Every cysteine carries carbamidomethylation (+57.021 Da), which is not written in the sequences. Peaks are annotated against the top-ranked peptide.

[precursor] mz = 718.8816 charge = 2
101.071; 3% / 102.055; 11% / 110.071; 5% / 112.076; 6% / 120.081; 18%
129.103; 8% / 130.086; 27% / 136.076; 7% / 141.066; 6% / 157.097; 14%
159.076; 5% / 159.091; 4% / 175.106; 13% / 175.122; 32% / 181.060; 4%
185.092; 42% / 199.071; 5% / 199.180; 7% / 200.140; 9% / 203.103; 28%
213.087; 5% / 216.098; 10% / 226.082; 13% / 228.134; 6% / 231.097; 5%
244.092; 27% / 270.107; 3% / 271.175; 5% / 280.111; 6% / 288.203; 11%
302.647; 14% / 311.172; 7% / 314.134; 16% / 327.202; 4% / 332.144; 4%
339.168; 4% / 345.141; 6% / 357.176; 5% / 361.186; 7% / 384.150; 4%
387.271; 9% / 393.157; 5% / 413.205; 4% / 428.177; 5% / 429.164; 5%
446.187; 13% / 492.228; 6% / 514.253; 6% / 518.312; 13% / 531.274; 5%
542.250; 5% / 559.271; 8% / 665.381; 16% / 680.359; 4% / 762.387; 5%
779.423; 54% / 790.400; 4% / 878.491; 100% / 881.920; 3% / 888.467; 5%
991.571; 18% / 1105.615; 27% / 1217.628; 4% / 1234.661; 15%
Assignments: 102.06 is imm. E; 120.08 is imm. F; 175.11 is a2; 175.12 is y1; 185.09 is b2-H2O; 200.14 is int NI-CO; 203.10 is b2; 213.09 is int TE-H2O; 216.10 is int EN-CO; 226.08 is int EN-H2O; 228.13 is int NI; 231.10 is int TE; 244.09 is int EN; 271.18 is y2-NH3; 288.20 is y2; 314.13 is b3-H2O; 327.20 is int NIV; 332.14 is b3; 339.17 is int ENI-H2O; 345.14 is int TEN; 357.18 is int ENI; 361.19 is int VNF; 387.27 is y3; 393.16 is int NFM; 428.18 is b4-H2O; 429.16 is b4-NH3; 446.19 is b4; 492.23 is int VNFM; 518.31 is y4; 531.27 is a5; 542.25 is b5-NH3; 559.27 is b5; 665.38 is y5; 762.39 is y6-NH3; 779.42 is y6; 878.49 is y7; 991.57 is y8; 1105.62 is y9; 1217.63 is y10-NH3; 1234.66 is y10
Sequence: TTENIVNFMVLR
Est. probability: 99%
PTMs: none
Mass error: -0.5 ppm
Bond coverage: 10 of 11
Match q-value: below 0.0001
Protein: Protein disulfide-isomerase (EmuJ_001022300, A0A068YGS7)
Location: 347-358
Organism: Echinococcus multilocularis
Precursor neutral mass: 1435.749 Da

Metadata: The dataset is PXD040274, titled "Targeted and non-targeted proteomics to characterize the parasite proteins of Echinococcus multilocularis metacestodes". The sample material stems from Echinococcus multilocularis. Conditions of this sample: material: metacestode vesicle tissue; method: nanoLC C18, Q Exactive, data-dependent label-free. Enzyme used for proteolysis: trypsin. Fragmentation method: HCD.